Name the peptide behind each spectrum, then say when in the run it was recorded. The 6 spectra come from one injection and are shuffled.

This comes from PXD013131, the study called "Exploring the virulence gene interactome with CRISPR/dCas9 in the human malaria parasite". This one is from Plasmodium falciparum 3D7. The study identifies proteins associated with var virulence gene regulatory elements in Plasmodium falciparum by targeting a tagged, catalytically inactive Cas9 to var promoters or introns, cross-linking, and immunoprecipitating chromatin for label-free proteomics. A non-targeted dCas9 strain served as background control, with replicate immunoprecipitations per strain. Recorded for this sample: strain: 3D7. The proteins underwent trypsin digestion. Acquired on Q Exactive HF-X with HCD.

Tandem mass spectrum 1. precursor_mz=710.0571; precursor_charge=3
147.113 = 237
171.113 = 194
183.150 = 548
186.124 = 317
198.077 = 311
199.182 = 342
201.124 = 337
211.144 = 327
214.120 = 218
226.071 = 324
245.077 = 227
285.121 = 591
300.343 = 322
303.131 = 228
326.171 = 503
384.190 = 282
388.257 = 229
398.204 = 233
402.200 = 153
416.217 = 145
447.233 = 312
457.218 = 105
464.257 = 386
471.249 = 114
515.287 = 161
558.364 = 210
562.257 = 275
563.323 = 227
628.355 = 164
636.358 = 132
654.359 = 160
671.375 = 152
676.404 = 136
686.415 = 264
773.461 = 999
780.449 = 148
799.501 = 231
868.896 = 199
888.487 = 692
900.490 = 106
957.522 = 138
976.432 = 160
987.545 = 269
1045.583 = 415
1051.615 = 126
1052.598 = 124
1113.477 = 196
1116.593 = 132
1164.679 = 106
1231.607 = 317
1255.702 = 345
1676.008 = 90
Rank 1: TNSVVGILLDEVDPLVSVMK (confidence 99%)
Matched peaks:
  147.11 y1
  285.12 b3-H2O
  303.13 b3
  326.17 int DPL
  384.19 b4-H2O
  402.20 b4
  447.23 y4-NH3
  464.26 y4
  471.25 int LLDE
  563.32 y5
  671.38 b7
  676.40 y6
  773.46 y7
  888.49 y8
  987.55 y9
  1116.59 y10
Elution time: 106.1 minutes

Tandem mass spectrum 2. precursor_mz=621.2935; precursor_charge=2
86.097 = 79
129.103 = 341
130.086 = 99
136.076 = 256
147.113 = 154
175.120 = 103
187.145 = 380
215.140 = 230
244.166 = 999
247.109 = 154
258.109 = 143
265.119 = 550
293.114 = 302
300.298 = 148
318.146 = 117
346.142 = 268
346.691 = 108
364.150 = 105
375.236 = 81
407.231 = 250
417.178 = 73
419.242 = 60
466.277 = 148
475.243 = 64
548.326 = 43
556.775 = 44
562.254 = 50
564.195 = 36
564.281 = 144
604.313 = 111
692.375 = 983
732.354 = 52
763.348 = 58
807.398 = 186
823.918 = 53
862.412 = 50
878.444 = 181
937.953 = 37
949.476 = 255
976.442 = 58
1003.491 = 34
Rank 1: EYAADPEYRK (confidence 99%)
Matched peaks:
  129.10 y1-H2O
  130.09 y1-NH3
  136.08 immonium Y
  147.11 y1
  258.11 int AAD
  265.12 a2
  293.11 b2
  346.14 b3-H2O
  346.69 y5++
  364.15 b3
  417.18 b4-H2O
  466.28 y3
  475.24 y8++
  556.78 y9++
  692.38 y5
  807.40 y6
  878.44 y7
  949.48 y8
Elution time: 23.8 minutes

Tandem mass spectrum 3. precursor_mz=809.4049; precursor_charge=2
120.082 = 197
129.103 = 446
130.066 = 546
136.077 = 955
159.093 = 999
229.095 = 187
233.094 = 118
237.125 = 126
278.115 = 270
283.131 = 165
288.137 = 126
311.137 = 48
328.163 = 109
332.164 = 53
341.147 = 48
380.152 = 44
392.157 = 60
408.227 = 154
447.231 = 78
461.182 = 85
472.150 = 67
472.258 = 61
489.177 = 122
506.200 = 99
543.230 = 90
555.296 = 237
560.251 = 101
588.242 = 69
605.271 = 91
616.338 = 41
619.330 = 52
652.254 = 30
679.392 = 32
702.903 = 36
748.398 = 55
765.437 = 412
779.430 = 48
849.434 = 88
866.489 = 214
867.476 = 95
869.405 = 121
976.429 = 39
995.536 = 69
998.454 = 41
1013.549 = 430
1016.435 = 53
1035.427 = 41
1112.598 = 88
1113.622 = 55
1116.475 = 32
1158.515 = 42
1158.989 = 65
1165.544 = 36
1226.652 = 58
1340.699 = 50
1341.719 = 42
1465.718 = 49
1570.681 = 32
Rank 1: YNNNVFTPIFNFK (confidence 99%)
Matched peaks:
  120.08 immonium F
  129.10 y1-H2O
  136.08 immonium Y
  229.10 int NN
  278.12 b2
  328.16 int NNV
  392.16 b3
  408.23 y3
  472.26 int PIFN
  489.18 b4-NH3
  506.20 b4
  555.30 y4
  588.24 b5-NH3
  605.27 b5
  619.33 int PIFNF
  748.40 y6-NH3
  765.44 y6
  866.49 y7
  995.54 y8-H2O
  1013.55 y8
  1226.65 y10
  1340.70 y11
Elution time: 80.9 minutes

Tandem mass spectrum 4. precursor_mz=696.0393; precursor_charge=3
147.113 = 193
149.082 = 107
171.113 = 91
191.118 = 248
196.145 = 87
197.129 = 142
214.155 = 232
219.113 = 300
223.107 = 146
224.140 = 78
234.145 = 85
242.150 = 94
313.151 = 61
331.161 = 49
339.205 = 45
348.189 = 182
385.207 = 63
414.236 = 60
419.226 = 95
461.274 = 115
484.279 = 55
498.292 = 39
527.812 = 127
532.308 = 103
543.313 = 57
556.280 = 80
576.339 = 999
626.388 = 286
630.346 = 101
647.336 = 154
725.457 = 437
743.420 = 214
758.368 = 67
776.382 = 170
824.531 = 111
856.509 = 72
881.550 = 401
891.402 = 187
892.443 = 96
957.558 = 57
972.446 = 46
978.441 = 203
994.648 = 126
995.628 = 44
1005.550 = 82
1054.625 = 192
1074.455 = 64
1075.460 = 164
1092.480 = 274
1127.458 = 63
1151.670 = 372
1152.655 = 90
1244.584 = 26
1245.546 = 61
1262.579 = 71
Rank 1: KLGDIVVVGINSDEDALNSK (confidence 99%)
Matched peaks:
  147.11 y1
  171.11 int LG
  234.15 y2
  331.16 y3-NH3
  348.19 y3
  385.21 int GDIV
  414.24 b4
  461.27 y4
  532.31 y5
  626.39 b6
  647.34 y6
  725.46 b7
  758.37 y7-H2O
  776.38 y7
  824.53 b8
  881.55 b9
  891.40 y8
  978.44 y9
  1075.46 y10-NH3
  1092.48 y10
  1244.58 y12-H2O
  1245.55 y12-NH3
  1262.58 y12
Another precursor seems to contribute: QLPPTIISPDAIK [z=2] - b2 242.15, b3 339.21, y5 543.31, y6 630.35, y8 856.51, y9 957.56, y11 1151.67
Elution time: 66.1 minutes

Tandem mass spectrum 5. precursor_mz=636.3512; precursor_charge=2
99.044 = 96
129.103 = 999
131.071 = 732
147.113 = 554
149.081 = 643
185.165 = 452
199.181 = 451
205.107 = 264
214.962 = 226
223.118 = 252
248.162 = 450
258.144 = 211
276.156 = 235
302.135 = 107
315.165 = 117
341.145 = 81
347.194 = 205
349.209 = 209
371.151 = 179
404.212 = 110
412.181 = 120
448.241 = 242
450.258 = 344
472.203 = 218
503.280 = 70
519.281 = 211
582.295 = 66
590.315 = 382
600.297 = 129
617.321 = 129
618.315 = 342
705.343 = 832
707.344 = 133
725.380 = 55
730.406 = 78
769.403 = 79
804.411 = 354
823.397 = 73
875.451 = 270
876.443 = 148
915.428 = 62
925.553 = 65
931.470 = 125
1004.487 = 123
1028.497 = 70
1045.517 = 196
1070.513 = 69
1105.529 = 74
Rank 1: LLNSNINVQEK (confidence 99%)
Matched peaks:
  129.10 y1-H2O
  147.11 y1
  199.18 a2
  258.14 y2-H2O
  276.16 y2
  315.17 int LNS
  404.21 y3
  503.28 y4
  600.30 y5-NH3
  617.32 y5
  730.41 y6
  931.47 y8
  1028.50 y9-NH3
  1045.52 y9
Elution time: 39.0 minutes

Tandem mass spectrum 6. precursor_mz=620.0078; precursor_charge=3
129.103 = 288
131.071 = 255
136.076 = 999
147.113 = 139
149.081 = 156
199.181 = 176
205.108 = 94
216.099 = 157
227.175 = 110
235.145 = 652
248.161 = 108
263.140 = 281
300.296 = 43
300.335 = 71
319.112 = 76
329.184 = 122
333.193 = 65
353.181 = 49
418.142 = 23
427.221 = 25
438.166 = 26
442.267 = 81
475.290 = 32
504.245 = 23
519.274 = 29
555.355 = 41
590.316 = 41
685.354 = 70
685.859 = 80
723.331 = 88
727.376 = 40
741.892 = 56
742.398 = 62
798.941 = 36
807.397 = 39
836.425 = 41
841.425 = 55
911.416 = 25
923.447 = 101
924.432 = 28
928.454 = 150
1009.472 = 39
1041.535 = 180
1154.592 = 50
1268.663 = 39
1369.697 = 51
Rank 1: YVIITNILSNHDNITK (confidence 99%)
Matched peaks:
  129.10 y1-H2O
  136.08 immonium Y
  147.11 y1
  199.18 int II-CO
  216.10 int TN
  227.18 int II
  235.15 a2
  248.16 y2
  263.14 b2
  329.18 int ITN
  442.27 int IITN
  475.29 y4
  590.32 y5
  685.35 y12++
  685.86 y12++ M+1
  727.38 y6
  841.43 y7
  911.42 y8-NH3
  928.45 y8
  1041.54 y9
  1268.66 y11
Elution time: 63.9 minutes